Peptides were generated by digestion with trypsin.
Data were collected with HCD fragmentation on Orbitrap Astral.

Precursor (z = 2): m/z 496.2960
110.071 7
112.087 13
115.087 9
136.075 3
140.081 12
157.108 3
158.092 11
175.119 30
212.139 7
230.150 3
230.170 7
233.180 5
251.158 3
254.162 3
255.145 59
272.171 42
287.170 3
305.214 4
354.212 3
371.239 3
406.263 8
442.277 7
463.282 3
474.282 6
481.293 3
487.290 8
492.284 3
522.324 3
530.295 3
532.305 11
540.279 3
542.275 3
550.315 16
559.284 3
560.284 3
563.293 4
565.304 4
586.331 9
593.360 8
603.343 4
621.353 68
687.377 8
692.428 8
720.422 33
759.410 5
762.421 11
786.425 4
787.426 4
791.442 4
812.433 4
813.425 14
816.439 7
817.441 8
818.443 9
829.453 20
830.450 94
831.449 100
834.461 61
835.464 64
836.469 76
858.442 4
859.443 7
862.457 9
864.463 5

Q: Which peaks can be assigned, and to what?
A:
m/z 175.119: y1 +R
m/z 272.171: y2 +P
m/z 371.239: y3 +V
m/z 442.277: y4 +A
m/z 586.331: y6 +GS
m/z 406.263: b1 +[TMTpro]-T
m/z 463.282: b2 +G
m/z 550.315: b3 +S
m/z 621.353: b4 +A
m/z 720.422: b5 +V
m/z 157.108: y1-18
m/z 158.092: y1-17
m/z 254.162: y2-18
m/z 255.145: y2-17
m/z 354.212: y3-17
m/z 532.305: b3-18
m/z 603.343: b4-18
m/z 522.324: a3
m/z 593.360: a4
m/z 692.428: a5
m/z 487.290: precursor-18^2+
m/z 112.087: imm(R-17)
m/z 305.214: intact tag

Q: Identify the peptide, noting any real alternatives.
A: [TMTpro]-TGSAVPR [99%]